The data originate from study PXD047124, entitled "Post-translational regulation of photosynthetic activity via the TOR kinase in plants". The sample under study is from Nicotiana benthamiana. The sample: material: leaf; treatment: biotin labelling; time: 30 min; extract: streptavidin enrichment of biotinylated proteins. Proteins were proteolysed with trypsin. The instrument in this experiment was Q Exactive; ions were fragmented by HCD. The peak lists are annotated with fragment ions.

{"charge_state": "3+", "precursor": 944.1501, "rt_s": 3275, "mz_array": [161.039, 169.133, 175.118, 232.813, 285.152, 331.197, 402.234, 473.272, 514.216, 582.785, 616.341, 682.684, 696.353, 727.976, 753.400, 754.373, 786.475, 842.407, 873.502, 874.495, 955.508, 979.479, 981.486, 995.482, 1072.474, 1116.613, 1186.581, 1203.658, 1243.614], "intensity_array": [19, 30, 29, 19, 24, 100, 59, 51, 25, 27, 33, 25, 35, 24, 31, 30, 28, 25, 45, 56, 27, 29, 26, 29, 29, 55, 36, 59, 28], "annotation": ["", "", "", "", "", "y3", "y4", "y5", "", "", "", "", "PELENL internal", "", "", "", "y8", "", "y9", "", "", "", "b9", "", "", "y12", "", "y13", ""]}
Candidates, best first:
1) ADVPELENLGFVEDVSGSVSSLLAAPSK 90%
Modified residues: none | Formula: C124H200N30O45 | Mass error: +0.0 ppm | Explained intensity: 44% | Backbone bonds with an ion: 8 of 27 | Order taken from the database: A1-L9, G10-V15, G17-V19, S21-L23, P26-K28